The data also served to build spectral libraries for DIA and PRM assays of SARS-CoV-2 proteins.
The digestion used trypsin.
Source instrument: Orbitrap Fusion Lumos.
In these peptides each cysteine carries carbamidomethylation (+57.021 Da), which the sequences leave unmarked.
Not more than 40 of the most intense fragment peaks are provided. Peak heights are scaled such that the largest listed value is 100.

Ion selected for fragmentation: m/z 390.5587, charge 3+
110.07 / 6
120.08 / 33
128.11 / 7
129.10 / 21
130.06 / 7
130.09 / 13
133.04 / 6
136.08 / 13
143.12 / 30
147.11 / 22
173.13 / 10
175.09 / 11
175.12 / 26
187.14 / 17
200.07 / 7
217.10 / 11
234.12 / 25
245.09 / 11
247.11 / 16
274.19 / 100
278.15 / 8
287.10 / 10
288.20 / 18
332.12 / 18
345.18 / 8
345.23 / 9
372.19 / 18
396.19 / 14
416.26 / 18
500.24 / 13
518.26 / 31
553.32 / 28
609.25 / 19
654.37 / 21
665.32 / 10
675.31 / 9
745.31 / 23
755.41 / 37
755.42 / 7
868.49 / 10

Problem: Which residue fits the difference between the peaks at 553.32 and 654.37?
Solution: They sit 101.05 apart, and that matches threonine (T) (residue mass 101.05).

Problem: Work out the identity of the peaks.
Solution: 175.12 y1, 288.20 y2, 345.23 y3, 416.26 y4, 553.32 y5, 654.37 y6, 755.41 y7, 868.49 y8, 173.13 a2, 110.07 Imm-H

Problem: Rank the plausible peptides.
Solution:
  VTTLTTHAGIR	99%

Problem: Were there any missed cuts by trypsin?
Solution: Missed sites: 0.